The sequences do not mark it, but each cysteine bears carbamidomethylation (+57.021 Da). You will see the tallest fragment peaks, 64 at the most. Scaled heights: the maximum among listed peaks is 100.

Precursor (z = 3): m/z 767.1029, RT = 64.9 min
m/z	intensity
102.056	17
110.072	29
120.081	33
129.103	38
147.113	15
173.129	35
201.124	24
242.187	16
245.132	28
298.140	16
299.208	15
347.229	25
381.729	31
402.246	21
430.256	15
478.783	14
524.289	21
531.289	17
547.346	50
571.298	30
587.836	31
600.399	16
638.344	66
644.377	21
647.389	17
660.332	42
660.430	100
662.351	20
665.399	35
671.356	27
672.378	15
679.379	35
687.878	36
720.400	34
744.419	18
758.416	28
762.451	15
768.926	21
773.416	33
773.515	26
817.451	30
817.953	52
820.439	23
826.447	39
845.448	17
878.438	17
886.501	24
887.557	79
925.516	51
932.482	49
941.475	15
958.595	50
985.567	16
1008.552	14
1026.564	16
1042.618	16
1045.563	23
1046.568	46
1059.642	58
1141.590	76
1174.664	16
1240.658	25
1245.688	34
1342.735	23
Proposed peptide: SLIEHVFVTDVTANLITVTVK (99%)
Chemical formula: C105H175N25O32
Error: +1.5 ppm
Matched intensity: 49%
Backbone bonds with an ion: 14 of 20
Organism: Homo sapiens
Residues the ladder does not order: S1-L2, I3-V6, T17-V18, T19-V20
Peaks accounted for: y6 660.430; y8 887.557; b10 1141.590; y10 1059.642; b8 925.516; y5 547.346; y9 958.595; b7 826.447; y1-H2O 129.103; a2 173.129; b6 679.379; immonium F 120.081; b10 2+ 571.298; immonium H 110.072; b12 2+ 671.356; y7 773.515; y3 347.229; b11 1240.658; b2 201.124; b15 2+ 820.439; b12-H2O 2+ 662.351; immonium E 102.056; b9 1026.564; y10-NH3 1042.618; y1 147.113; b9-H2O 1008.552

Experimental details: Sample: Homo sapiens. Conditions of this sample: strain: U2OS; material: cells; method: Q Exactive HF; fraction: F6. The proteins were cleaved with trypsin. Fragmentation was carried out by HCD.